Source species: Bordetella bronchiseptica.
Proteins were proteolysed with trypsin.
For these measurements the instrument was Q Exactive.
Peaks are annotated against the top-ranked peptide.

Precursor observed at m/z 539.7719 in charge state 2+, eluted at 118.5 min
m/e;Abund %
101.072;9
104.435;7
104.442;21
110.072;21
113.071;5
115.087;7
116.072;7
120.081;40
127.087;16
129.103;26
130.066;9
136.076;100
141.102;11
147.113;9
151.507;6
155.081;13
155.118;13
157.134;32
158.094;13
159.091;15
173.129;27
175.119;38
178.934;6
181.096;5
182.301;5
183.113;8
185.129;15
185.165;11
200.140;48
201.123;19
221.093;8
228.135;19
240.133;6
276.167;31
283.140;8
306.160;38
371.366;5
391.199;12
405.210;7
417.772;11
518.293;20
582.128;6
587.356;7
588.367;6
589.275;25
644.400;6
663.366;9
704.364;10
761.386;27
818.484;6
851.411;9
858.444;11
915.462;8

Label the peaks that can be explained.
imm(Y) 136.076; y1-NH3 158.094; imm(W) 159.091; y1 175.119; b2 221.093; y2 276.167; y3 405.210; y4 518.293; y5 704.364; y6 761.386; y7 858.444; y8 915.462

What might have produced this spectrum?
{"YGPGWIETR": "99%"}

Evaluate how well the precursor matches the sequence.
Error in ppm: +4.5 (calculated m/z 539.7694).

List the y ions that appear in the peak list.
y1, y2, y3, y4, y5, y6, y7 and y8.

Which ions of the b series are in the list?
b2.

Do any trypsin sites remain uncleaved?
Missed cleavages: none.